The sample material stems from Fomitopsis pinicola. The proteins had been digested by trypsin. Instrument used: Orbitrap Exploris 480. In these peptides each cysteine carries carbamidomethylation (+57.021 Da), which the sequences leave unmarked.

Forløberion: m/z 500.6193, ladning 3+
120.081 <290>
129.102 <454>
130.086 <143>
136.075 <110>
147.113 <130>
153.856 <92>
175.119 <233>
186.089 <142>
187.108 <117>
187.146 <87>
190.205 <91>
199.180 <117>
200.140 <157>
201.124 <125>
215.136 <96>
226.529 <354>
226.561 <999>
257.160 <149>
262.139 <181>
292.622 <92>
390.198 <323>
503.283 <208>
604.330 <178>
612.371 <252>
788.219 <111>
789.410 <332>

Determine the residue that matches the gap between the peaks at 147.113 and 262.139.
With a residue mass of 115.027, aspartate (D) matches the gap of 115.026.

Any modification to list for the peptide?
No modifications to list.

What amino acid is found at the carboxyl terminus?
Residue: lysine (K).

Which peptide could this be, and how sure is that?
{"AKLADLVGQTIGADK": "secure, 99%"}

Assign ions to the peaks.
129.102 [y1-H2O], 130.086 [y1-NH3], 147.113 [y1], 200.140 [b2], 262.139 [y2], 390.198 [y4], 503.283 [y5], 604.330 [y6], 612.371 [b6], 789.410 [y8]